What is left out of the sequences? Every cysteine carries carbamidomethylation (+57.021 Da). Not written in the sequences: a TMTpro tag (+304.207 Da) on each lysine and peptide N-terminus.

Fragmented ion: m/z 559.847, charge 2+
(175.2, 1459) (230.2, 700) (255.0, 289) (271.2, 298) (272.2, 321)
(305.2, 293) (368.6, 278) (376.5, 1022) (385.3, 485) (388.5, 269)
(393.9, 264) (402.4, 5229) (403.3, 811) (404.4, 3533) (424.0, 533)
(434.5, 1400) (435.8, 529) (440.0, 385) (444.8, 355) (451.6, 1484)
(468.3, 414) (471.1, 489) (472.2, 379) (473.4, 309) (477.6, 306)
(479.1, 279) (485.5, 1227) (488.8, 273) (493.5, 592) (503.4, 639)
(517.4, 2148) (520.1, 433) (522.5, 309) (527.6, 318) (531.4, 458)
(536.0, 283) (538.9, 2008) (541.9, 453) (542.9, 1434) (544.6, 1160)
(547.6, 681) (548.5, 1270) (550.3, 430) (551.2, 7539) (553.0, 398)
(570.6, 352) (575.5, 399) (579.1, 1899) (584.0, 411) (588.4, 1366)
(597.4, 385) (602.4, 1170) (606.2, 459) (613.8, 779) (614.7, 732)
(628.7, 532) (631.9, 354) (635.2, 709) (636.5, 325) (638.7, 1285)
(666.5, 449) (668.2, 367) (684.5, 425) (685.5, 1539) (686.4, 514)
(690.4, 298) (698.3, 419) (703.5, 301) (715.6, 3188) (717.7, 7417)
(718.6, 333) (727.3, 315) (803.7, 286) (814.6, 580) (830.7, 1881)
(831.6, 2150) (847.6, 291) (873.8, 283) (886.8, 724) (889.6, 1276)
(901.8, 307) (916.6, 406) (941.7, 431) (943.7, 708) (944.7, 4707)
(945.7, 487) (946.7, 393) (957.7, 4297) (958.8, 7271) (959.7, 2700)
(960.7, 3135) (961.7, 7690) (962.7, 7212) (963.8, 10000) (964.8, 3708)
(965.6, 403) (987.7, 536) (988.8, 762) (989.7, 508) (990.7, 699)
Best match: VLAELNR (confidence 0.98)
Calculated monoisotopic mass: 1117.6780 Da
Bond coverage: 6 of 6
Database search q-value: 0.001
From protein: Ribosomal oxygenase 1 (RIOX1, Q9H6W3)
Taxon: Homo sapiens
Neutral mass: 1117.679 Da
Residues the ladder does not order: none
Peak labels: y1 +R 175.2; y3 +LN 402.4; y4 +E 531.4; y5 +A 602.4; y6 +L 715.6; b1 +V 404.4; b2 +L 517.4; b3 +A 588.4; b4 +E 717.7; b5 +L 830.7; b6 +N 944.7; y2-H2O 271.2; y3-NH3 385.3; b3-H2O 570.6; a1 376.5; precursor-H2O^2 551.2; y3 iso1 403.3; b4 iso1 718.6; b6 iso1 945.7

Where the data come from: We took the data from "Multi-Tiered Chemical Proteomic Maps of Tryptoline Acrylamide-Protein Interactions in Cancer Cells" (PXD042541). The sample is from Homo sapiens. Human cancer cells treated with alkynylated stereoprobes; labelled proteins enriched and analysed by multiplexed chemoproteomic LC-MS/MS on Orbitrap Fusion/Eclipse. Sample details: strain: Ramos; material: cells. For digestion, trypsin was used. MS/MS fragmentation: CID. Fragment masses are of low resolution, good to about 0.5 m/z.